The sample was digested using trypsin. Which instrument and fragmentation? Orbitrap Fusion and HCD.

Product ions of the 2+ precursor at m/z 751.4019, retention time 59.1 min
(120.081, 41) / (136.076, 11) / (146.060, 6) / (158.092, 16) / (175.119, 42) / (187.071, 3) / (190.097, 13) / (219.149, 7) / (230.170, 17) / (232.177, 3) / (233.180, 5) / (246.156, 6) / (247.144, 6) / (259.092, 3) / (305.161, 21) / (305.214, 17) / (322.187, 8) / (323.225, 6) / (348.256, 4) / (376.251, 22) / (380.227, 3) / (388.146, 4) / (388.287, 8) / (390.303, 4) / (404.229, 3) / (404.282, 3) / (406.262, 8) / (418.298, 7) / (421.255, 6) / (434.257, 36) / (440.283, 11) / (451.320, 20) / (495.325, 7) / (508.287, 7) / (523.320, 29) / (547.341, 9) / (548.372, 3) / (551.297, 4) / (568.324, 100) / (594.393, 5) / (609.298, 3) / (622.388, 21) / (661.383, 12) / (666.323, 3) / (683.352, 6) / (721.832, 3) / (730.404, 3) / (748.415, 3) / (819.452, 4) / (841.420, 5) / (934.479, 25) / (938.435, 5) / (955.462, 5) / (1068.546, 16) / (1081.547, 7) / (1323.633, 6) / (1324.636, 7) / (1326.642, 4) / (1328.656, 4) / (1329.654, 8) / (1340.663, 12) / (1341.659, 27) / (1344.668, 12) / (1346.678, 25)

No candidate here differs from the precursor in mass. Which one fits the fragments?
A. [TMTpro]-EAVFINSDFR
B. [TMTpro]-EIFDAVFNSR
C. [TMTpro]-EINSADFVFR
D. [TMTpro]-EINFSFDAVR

[TMTpro]-EINSADFVFR, option C.

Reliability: 0.99
Peak identities:
y4	568.324
y1	175.119
Imm-F	120.081
b1	434.257
b6	934.479
y2-NH3	305.161
cleaved tag	305.214
y1-NH3	158.092
y9	1068.546
b3	661.383
b2	547.341
a1	406.262
y2	322.187
int(FV-CO)	219.149
b7	1081.547
int(FV)	247.144
y5	683.352
y3	421.255
y7	841.420
y8-NH3	938.435
y8	955.462
b5	819.452
int(NSAD)	388.146
y4-NH3	551.297
b4	748.415
y5-NH3	666.323
b4-H2O	730.404
int(AD)	187.071
y3-NH3	404.229